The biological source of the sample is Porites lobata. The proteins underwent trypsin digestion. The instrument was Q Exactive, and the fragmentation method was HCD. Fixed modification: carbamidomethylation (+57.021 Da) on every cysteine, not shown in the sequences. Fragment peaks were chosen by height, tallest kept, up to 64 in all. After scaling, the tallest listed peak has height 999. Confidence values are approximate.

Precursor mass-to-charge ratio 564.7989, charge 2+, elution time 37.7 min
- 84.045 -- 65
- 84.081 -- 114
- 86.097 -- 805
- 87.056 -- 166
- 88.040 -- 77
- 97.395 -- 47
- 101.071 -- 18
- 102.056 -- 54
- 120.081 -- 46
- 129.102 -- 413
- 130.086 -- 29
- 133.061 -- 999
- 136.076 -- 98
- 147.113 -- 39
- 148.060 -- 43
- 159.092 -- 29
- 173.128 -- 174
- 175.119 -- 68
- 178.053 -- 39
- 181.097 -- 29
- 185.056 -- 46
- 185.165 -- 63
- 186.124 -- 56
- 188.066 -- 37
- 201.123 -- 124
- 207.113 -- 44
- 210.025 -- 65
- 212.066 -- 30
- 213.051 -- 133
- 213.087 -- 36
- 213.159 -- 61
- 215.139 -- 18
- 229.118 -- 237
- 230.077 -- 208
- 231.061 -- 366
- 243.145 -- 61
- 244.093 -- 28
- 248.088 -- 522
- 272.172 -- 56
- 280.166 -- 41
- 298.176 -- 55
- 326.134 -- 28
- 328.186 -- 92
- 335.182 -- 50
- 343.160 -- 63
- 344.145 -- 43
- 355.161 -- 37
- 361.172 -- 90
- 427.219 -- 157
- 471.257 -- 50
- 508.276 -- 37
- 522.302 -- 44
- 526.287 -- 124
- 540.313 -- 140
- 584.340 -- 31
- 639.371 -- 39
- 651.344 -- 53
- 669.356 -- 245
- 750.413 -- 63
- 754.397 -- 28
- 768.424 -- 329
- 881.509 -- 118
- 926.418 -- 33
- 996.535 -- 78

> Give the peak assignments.
y1 133.061, y2 248.088, y3 361.172, b3 243.145, b6 540.313, b7 669.356, b7^2 335.182, b8 768.424, b9 881.509, b10 996.535, y2-18 230.077, y2-17 231.061, y3-18 343.160, y3-17 344.145, b6-18 522.302, b7-18 651.344, b8-18 750.413, a2 87.056, int. TV-28 173.128, int. VL-28 185.165, int. GK 186.124, int. TV 201.123, int. VL 213.159, int. VE 229.118, int. PTV-18 280.166, int. PTV 298.176, int. VEV 328.186, int. PTVE 427.219, int. PTVEV 526.287, int. PTVEVL 639.371, Imm-E-18 84.045, Imm-K-17 84.081, Imm-L/I 86.097, Imm-D 88.040, Imm-E 102.056

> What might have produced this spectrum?
1. GGKPTVEVLDN (0.99)

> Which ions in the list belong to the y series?
y1, y2 and y3.

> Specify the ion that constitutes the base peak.
The ion y1 gives the peak at m/z 133.061; it corresponds to the last residue (N), charge 1+.